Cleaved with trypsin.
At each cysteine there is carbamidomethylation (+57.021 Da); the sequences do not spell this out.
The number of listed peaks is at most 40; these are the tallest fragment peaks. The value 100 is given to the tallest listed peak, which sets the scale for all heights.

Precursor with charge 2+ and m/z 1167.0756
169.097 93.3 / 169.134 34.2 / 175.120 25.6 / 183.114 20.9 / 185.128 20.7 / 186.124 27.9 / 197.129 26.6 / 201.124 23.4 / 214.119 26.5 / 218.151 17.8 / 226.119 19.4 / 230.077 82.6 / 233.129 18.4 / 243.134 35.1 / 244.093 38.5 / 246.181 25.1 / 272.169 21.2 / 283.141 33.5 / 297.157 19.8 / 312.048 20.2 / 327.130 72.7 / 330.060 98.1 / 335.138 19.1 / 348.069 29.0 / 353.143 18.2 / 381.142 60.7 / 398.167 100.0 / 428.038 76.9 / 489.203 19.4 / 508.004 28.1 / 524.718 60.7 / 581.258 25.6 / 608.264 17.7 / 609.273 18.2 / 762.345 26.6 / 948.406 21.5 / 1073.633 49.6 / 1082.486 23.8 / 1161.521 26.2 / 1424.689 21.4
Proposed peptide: DNPAYFEEFFGPVAQIYVVK
How sure: 0.90
Alternatives: n/a
Mods: none; Bonds covered: 5 of 19; Neutral mass: 2332.137 Da; Order not shown by the fragments: D1-N2, Y5-F10, G11-V18, V19-K20
Identified fragments:
m/z 230.077: b2
m/z 246.181: y2
m/z 283.141: int(NPA)
m/z 327.130: b3
m/z 381.142: b4-17
m/z 398.167: b4
m/z 1073.633: y10